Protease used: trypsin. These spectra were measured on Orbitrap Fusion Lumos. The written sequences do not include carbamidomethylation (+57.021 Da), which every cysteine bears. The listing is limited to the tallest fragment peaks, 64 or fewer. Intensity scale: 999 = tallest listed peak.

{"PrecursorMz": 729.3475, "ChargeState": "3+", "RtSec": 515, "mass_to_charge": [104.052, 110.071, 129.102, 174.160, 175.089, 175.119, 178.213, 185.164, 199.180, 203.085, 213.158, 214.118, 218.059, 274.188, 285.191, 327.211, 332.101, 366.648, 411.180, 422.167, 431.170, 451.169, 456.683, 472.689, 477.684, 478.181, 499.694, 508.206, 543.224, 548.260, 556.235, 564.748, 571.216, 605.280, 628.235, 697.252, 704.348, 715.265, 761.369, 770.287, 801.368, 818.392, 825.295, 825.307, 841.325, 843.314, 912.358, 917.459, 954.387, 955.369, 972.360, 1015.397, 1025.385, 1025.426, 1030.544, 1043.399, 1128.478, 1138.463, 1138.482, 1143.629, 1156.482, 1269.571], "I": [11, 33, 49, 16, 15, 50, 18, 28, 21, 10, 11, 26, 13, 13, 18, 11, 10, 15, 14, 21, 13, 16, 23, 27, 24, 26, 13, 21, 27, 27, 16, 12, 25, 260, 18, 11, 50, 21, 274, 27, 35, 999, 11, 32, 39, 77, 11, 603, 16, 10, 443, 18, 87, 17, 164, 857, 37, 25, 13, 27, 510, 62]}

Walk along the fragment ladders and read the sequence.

The 3+ precursor at m/z 729.3475 corresponds to a neutral mass of 2185.021 Da.

Start at 19.018 (water plus a proton) and follow the y series from the C-terminus:
y1 175.119: +156.101 = R
y2 274.188: +99.069 = V
y4 548.260: +274.072 = maybe C(+57.02) + N; order not shown
y5 605.280: +57.020 = G
y6 704.348: +99.068 = V
y7 761.369: +57.021 = G
y8 818.392: +57.023 = G
y9 917.459: +99.067 = V
y10 1030.544: +113.085 = L/I
y11 1143.629: +113.085 = L/I
Gap between the last y ion and the whole peptide (MH+): 1042.40 = an unresolved gap

b series read N-terminus first; origin at a proton (1.007):
b2 203.085: +202.078 = maybe A + M, or D + S, or T + T; order not shown
b4 411.180: +208.095 = maybe A + H; order not shown
b5 571.216: +160.036 = C(+57.02)
b6 628.235: +57.019 = G
b7 715.265: +87.030 = S
b8 843.314: +128.049 = Q
b9 972.360: +129.046 = E
b10 1043.399: +71.039 = A
b11 1156.482: +113.083 = L/I
b12 1269.571: +113.089 = L/I

Sequence with mass gaps: [202.078 Da][208.095 Da]CGSQEALLVGGVG[274.072 Da]VR. I and L are not distinguished.

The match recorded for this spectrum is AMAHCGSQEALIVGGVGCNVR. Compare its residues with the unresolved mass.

- AM: calculated 202.078, observed 202.078
- AH: calculated 208.096, observed 208.095
- C(cam)N: calculated 274.074, observed 274.072
Total: 2185.019 Da calculated, 2185.021 Da from the precursor.

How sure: 99%
Assigned peaks: 104.05 -> immonium M; 110.07 -> immonium H; 175.09 -> a2; 175.12 -> y1; 185.16 -> internal IV-CO; 203.09 -> b2; 213.16 -> internal IV; 214.12 -> internal NV; 218.06 -> internal CG; 274.19 -> y2; 332.10 -> internal GCN; 411.18 -> b4; 422.17 -> b8²⁺; 431.17 -> internal VGCN; 477.68 -> b9-H2O²⁺; 478.18 -> b9-H2O²⁺+i; 548.26 -> y4; 571.22 -> b5; 605.28 -> y5; 628.24 -> b6; 697.25 -> b7-H2O; 704.35 -> y6; 715.27 -> b7; 761.37 -> y7; 801.37 -> y8-NH3; 818.39 -> y8; 825.31 -> b8-H2O; 843.31 -> b8; 917.46 -> y9; 972.36 -> b9; 1025.39 -> b10-H2O; 1030.54 -> y10; 1043.40 -> b10; 1138.48 -> b11-H2O; 1143.63 -> y11; 1156.48 -> b11; 1269.57 -> b12